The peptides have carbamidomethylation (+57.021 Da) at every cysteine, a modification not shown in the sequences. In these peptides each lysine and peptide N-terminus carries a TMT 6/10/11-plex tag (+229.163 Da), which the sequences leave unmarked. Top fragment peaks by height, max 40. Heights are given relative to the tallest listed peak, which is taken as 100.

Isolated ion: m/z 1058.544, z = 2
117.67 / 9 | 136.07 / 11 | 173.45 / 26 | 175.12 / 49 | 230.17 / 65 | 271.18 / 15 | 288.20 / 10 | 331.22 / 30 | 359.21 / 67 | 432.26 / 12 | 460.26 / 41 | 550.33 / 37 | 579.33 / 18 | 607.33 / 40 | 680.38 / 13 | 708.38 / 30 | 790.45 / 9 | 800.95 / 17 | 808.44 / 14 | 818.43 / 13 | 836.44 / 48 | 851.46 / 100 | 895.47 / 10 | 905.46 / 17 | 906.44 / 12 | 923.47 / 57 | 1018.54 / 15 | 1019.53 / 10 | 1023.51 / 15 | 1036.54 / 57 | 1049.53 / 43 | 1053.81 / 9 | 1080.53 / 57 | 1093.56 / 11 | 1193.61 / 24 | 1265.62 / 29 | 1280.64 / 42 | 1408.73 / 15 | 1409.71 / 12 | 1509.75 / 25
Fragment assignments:
| m/z | ion |
|---|---|
| 136.07 | Imm-Y |
| 175.12 | y1 |
| 230.17 | cleaved tag |
| 271.18 | y2-NH3 |
| 288.20 | y2 |
| 331.22 | a1 |
| 359.21 | b1 |
| 432.26 | a2 |
| 460.26 | b2 |
| 550.33 | y4 |
| 579.33 | a3 |
| 607.33 | b3 |
| 680.38 | a4 |
| 708.38 | b4 |
| 808.44 | a5 |
| 818.43 | b5-H2O |
| 836.44 | b5 |
| 851.46 | y7 |
| 895.47 | a6 |
| 905.46 | b6-H2O |
| 906.44 | b6-NH3 |
| 923.47 | b6 |
| 1018.54 | b7-H2O |
| 1019.53 | b7-NH3 |
| 1023.51 | y9 |
| 1049.53 | p-H2O²⁺ |
| 1080.53 | y10 |
| 1093.56 | b8 |
| 1193.61 | y11 |
| 1265.62 | b10 |
| 1280.64 | y12 |
| 1509.75 | y14 |
Proposed peptide: ETFTQSIGGDTAEYVLR (near certain, 99%)
Theoretical neutral mass: 2115.0687 Da | Intensity explained: 86% | Cleavages seen: 12 of 16 | Stretches of unproven order: G9-D10, T11-E13, Y14-V15

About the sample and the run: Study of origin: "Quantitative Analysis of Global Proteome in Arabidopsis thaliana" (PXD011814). This one is from Arabidopsis thaliana. Experimental condition: material: seedling. Peptides were generated by digestion with trypsin. Mass spectrometer Q Exactive, fragmentation HCD.